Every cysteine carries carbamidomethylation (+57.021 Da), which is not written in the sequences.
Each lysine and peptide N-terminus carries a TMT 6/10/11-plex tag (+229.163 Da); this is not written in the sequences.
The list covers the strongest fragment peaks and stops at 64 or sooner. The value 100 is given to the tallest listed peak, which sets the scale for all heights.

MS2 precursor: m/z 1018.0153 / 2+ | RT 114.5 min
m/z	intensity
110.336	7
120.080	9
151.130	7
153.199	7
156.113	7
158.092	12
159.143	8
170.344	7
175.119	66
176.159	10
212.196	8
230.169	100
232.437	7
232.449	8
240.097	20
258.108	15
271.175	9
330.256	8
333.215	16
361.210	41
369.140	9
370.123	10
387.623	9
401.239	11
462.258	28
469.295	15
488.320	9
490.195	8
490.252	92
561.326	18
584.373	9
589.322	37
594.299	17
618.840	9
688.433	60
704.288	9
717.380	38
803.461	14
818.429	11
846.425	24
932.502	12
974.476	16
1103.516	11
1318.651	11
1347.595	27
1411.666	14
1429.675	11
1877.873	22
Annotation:
y1 175.119
y4 488.320
y6 688.433
y7 803.461
y8 932.502
y11 1318.651
b1 361.210
b2 490.252
b3 589.322
b4 717.380
b5 846.425
b6 974.476
b7 1103.516
b9 1347.595
y1-NH3 158.092
y2-NH3 271.175
y12-NH3 1429.675
a1 333.215
a2 462.258
a3 561.326
a5 818.429
QE-H2O internal 240.097
QE internal 258.108
ISSL internal 401.239
tag ion 230.169
Sequence: MEVQEQEEDISSLIR, firm
Mods: only the fixed ones
Chemical formula: C82[13C]4H144N21[15N]O32S
Calculated monoisotopic mass: 2034.0142 Da
Bonds covered: 11 of 14
Neutral mass: 2034.016 Da

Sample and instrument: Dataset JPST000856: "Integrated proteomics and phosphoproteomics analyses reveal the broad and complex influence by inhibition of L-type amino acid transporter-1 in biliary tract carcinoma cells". Origin (species): Homo sapiens. Conditions of this sample: strain: KKU-213; material: biliary tract cancer cells; extract: whole proteome. Digestion of the proteins employed trypsin. The instrument was Q Exactive.